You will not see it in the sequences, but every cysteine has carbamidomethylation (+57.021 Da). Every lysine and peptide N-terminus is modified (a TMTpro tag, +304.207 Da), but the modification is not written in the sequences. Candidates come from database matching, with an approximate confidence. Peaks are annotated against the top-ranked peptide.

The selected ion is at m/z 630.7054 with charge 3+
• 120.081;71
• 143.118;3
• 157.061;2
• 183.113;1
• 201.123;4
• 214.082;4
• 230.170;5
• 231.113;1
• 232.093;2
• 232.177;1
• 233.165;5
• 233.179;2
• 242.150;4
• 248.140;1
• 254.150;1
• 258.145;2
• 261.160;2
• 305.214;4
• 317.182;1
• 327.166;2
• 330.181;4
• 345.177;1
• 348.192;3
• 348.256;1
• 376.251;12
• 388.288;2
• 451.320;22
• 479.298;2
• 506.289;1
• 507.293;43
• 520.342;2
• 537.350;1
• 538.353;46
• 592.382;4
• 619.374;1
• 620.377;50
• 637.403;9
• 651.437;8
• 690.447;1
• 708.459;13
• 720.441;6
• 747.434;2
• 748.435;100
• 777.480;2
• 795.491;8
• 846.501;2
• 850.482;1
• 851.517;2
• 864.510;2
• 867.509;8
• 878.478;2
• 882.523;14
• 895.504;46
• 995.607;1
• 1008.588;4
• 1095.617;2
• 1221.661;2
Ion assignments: 120.081 = imm. F | 183.113 = int(IS-H2O) | 201.123 = int(IS) | 214.082 = int(SSG-H2O) | 232.093 = int(SSG) | 233.165 = int(FI-CO) | 242.150 = int(LQ) | 258.145 = int(SGL) | 261.160 = int(FI) | 305.214 = intact tag | 330.181 = int(FIS-H2O) | 345.177 = int(ISSG) | 348.192 = int(FIS) | 348.256 = a1 | 376.251 = b1 | 451.320 = y1 | 479.298 = a2 | 507.293 = b2 | 520.342 = y2-H2O | 538.353 = y2 | 592.382 = a3 | 620.377 = b3 | 651.437 = y3 | 690.447 = y4-H2O | 708.459 = y4 | 720.441 = a4 | 748.435 = b4 | 777.480 = y5-H2O | 795.491 = y5 | 864.510 = y6-H2O | 867.509 = a5 | 878.478 = b5-NH3 | 882.523 = y6 | 895.504 = b5 | 995.607 = y7 | 1008.588 = b6 | 1095.617 = b7 | 1221.661 = b9-H2O
Ranking:
1. AMLQFISSGLSK, 99%
PTMs: only the fixed ones | Chemical formula: C73[13C]14H146N16[15N]4O23S | Calculated monoisotopic mass: 1889.0942 Da | Explained intensity: 93% | Observed mass: 1889.094 Da | Peptide ends: one end was not made by the enzyme

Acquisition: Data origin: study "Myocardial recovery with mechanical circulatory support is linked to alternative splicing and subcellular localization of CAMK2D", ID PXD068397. The sample was taken from Homo sapiens. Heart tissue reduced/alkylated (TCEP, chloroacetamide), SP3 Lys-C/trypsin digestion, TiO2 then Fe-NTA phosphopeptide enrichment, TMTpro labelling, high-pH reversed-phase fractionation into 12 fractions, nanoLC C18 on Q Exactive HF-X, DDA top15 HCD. enzyme=trypsin. Instrument of acquisition: Q Exactive HF-X. Fragments with a clear isotope pattern were recalculated as singly charged ions.